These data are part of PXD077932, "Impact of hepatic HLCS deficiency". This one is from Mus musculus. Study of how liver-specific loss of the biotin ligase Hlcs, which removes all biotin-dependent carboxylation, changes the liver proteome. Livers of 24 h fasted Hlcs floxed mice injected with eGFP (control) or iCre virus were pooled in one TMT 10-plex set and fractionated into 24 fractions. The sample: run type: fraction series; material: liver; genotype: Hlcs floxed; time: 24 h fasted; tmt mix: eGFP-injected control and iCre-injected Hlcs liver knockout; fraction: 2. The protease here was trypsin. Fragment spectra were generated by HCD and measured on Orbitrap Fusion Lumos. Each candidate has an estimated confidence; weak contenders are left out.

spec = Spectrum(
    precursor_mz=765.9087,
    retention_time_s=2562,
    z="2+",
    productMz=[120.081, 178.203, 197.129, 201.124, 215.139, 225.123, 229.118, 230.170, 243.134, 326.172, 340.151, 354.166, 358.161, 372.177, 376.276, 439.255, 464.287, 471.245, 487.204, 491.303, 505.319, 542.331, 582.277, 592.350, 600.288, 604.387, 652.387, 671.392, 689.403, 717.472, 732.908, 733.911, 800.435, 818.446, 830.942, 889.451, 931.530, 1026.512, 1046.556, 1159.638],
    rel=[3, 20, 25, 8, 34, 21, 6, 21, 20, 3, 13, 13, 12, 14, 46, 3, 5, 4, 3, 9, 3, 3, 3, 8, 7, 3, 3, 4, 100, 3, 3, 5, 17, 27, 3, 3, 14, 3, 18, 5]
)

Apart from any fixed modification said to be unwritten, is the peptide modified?
Yes. To report: a TMT 6/10/11-plex tag on K11.

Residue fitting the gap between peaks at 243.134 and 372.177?
The gap comes to 129.043. The residue that fits is glutamate (E), residue mass 129.043.

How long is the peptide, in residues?
Number of residues: 11.

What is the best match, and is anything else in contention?
1) EIEIDIEPTDK[TMT6plex], probability 99%

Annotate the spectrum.
mz,ion
201.124,int ID-28
215.139,a2
225.123,b2-18
229.118,int ID
230.170,cleaved tag
243.134,b2
340.151,int EID-18
354.166,b3-18
358.161,int EID
372.177,b3
376.276,y1
471.245,int IEID
491.303,y2
582.277,b5-18
592.350,y3
600.288,b5
671.392,y4-18
689.403,y4
800.435,y5-18
818.446,y5
931.530,y6
1046.556,y7
1159.638,y8

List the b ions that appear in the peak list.
b2, b3 and b5.

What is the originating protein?
Ubiquitin-like protein NEDD8 (Nedd8, P29595), residues 12 to 22.

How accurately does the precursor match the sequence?
Since the calculated m/z is 765.9087, the error works out to +0.1 ppm.

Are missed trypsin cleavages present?
None were missed.